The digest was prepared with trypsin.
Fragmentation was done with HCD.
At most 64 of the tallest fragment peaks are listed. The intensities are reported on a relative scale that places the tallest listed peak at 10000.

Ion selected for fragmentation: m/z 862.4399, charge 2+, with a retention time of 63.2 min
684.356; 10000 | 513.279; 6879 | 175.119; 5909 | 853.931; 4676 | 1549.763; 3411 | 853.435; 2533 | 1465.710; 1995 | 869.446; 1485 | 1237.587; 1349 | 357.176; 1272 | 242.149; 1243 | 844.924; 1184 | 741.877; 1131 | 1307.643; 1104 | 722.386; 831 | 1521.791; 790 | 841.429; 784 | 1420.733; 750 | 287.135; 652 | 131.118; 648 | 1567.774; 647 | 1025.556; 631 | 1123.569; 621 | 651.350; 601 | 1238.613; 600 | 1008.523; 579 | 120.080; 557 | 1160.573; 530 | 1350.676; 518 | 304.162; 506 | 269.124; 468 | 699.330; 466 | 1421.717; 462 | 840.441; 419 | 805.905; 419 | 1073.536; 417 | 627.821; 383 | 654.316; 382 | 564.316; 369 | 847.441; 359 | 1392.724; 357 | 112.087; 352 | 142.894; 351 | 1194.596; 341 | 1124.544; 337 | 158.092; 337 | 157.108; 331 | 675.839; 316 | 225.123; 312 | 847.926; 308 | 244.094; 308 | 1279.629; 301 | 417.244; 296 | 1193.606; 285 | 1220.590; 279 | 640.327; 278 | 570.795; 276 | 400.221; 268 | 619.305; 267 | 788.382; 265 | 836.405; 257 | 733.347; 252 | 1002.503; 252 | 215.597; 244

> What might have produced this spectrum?
LQDLNDRFASFIER [near certain, 99%]

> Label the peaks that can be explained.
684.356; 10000 y11++ | 513.279; 6879 y8++ | 175.119; 5909 y1 | 853.931; 4676 parent-NH3++ | 1549.763; 3411 b13 | 853.435; 2533 parent-H2O++ | 1465.710; 1995 y12-NH3 | 869.446; 1485 y7 | 1237.587; 1349 y10-NH3 | 357.176; 1272 b3 | 242.149; 1243 b2 | 844.924; 1184 n/a | 741.877; 1131 y12++ | 1307.643; 1104 b11 | 722.386; 831 y6 | 1521.791; 790 n/a | 841.429; 784 n/a | 1420.733; 750 b12 | 287.135; 652 y2-NH3 | 131.118; 648 n/a | 1567.774; 647 n/a | 1025.556; 631 y8 | 1123.569; 621 y9-NH3 | 651.350; 601 y5 | 1238.613; 600 n/a | 1008.523; 579 y8-NH3 | 120.080; 557 immonium F | 1160.573; 530 b10 | 1350.676; 518 y11-NH3 | 304.162; 506 y2 | 269.124; 468 n/a | 699.330; 466 b6 | 1421.717; 462 n/a | 840.441; 419 n/a | 805.905; 419 y13++ | 1073.536; 417 b9 | 627.821; 383 y10++ | 654.316; 382 b11++ | 564.316; 369 y4 | 847.441; 359 n/a | 1392.724; 357 a12 | 112.087; 352 immonium R-NH3 | 142.894; 351 n/a | 1194.596; 341 n/a | 1124.544; 337 n/a | 158.092; 337 y1-NH3 | 157.108; 331 y1-H2O | 675.839; 316 y11-NH3++ | 225.123; 312 b2-NH3 | 847.926; 308 n/a | 244.094; 308 int. QD | 1279.629; 301 n/a | 417.244; 296 y3 | 1193.606; 285 n/a | 1220.590; 279 n/a | 640.327; 278 n/a | 570.795; 276 y9++ | 400.221; 268 y3-NH3 | 619.305; 267 y10-NH3++ | 788.382; 265 n/a | 836.405; 257 n/a | 733.347; 252 y12-NH3++ | 1002.503; 252 b8 | 215.597; 244 n/a

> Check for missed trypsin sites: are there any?
The chain stayed uncut after R7, which makes 1.

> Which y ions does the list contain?
y1, y2, y3, y4, y5, y6, y7, y8, y9, y10, y11, y12 and y13.

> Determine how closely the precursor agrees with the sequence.
Referenced to the computed m/z of 862.4417, the error is -2.1 ppm.